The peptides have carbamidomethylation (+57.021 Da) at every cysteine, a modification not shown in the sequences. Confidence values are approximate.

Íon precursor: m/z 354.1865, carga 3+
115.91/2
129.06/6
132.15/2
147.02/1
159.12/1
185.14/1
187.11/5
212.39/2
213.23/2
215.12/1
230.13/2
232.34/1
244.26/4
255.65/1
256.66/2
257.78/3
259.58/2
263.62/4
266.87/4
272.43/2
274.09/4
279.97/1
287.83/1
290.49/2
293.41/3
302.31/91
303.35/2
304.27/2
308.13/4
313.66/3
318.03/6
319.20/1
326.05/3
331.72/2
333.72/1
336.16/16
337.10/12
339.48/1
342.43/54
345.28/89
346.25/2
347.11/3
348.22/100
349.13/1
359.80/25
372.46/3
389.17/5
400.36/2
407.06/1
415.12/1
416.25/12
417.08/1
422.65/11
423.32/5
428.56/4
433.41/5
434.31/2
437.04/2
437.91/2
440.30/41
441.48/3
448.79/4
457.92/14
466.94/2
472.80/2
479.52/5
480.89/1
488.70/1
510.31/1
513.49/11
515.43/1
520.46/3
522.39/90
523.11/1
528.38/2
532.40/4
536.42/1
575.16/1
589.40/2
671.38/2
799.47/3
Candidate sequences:
1) QTLDACKPK (very strong)
Formula: C44H77N13O15S
Precursor error: -0.6 ppm
Explained intensity: 57%
Bond coverage: 7 of 8
Neutral mass: 1059.538 Da
Order not fixed by the main ion series: P8-K9
Marked peaks:
- 244.26: y2+
- 372.46: y3+
- 532.40: y4+
- 266.87: y4++
- 302.31: y5++
- 359.80: y6++
- 416.25: y7++
- 466.94: y8++
- 230.13: b2+
- 345.28: b6++
- 213.23: b2-NH3+
- 440.30: b4-H2O+
- 671.38: b6-H2O+
- 336.16: b6-H2O++
- 799.47: b7-H2O+
- 457.92: b8++ or y8-H2O++
- 348.22: precursor-H2O+++
- 441.48: b4-H2O+ iso1

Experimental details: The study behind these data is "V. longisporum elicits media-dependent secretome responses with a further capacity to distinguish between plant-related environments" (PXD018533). The sample analysed here came from Verticillium longisporum. Sample details: strain: Vl43; material: culture supernatant (exoproteome); medium: simulated xylem medium; time: 4 days in test medium after 4 days pre-culture. The protease used was trypsin. For these measurements the instrument was LTQ Orbitrap Velos and fragmentation was done by CID. Expect fragment mass errors of up to 0.5 m/z.